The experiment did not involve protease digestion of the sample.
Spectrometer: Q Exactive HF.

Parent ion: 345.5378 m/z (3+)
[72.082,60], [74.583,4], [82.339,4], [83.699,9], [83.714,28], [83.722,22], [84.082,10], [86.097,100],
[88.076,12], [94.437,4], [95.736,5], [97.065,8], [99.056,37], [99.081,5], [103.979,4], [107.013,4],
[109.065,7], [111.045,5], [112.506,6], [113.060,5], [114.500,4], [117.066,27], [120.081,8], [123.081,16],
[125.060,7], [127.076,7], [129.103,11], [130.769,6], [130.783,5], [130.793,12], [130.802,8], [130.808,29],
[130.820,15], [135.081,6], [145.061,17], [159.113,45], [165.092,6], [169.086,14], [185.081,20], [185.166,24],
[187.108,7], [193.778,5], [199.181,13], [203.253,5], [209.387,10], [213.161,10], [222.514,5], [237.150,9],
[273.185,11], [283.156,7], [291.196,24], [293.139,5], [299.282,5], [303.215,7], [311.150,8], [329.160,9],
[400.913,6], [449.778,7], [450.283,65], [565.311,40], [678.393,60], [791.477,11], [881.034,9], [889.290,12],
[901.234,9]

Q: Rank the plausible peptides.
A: GSVLLDKRF, almost certain, 99%

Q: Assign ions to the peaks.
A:
86.097 → L/I immonium
450.283 → y(3)
678.393 → y(5)
72.082 → V immonium
159.113 → internal-SV-CO
565.311 → y(4)
117.066 → a(2)
185.166 → internal-VL-CO
145.061 → b(2)
791.477 → y(6)
213.161 → internal-VL
84.082 → K-NH3 immonium
120.081 → F immonium
283.156 → y(4)^2
187.108 → internal-SV

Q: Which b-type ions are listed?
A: b2.

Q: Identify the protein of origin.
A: Cytoplasmic FMR1-interacting protein 2 (CYFIP2, Q96F07), residues 743 to 751.

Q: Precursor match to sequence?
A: Taking 345.5380 as the calculated m/z, the error equals -0.4 ppm.